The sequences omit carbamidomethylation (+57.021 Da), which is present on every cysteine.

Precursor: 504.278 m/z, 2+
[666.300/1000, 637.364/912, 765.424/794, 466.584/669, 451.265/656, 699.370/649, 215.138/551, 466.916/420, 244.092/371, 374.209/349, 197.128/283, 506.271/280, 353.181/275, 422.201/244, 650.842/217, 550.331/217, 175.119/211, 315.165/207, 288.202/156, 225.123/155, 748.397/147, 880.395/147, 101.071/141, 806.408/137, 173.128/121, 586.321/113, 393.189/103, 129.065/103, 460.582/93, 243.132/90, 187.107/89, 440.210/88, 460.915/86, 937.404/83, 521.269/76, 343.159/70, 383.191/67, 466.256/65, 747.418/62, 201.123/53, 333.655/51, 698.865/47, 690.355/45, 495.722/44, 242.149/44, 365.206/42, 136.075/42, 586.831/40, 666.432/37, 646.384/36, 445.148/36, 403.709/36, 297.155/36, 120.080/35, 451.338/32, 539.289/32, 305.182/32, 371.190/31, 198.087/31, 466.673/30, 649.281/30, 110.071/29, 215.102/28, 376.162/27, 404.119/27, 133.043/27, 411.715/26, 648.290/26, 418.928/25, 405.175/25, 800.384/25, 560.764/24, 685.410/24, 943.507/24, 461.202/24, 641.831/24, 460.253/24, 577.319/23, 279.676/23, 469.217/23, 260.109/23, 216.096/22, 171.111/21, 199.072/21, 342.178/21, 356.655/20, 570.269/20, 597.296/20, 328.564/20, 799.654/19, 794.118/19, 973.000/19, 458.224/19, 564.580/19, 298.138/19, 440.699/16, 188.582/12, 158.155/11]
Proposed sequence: EIQSVYIR - 0.99
Modifications: none; Chemical formula: C45H74N12O14; Calculated mass: 1006.5447 Da; Share of listed intensity explained: 43%; Cleavages seen: 6 of 7; Precursor neutral mass: 1006.541 Da; Order not fixed by the main ion series: E1-I2
Peak labels: imm Q = 101.071 | imm Y = 136.075 | y1 = 175.119 | a2 = 215.138 | b2-H2O = 225.123 | b2 = 243.132 | y2 = 288.202 | QSV-H2O internal = 297.155 | QSV internal = 315.165 | b3-H2O = 353.181 | b3 = 371.190 | y6-H2O^2 = 374.209 | b4-H2O = 440.210 | y3 = 451.265 | b4 = 458.224 | b5-H2O = 539.289 | y4 = 550.331 | y5 = 637.364 | y6-H2O = 747.418 | y6-NH3 = 748.397 | y6 = 765.424

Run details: Experimental condition: run type: standard. Note that fragmentation was by HCD. The peptides are synthetic standards.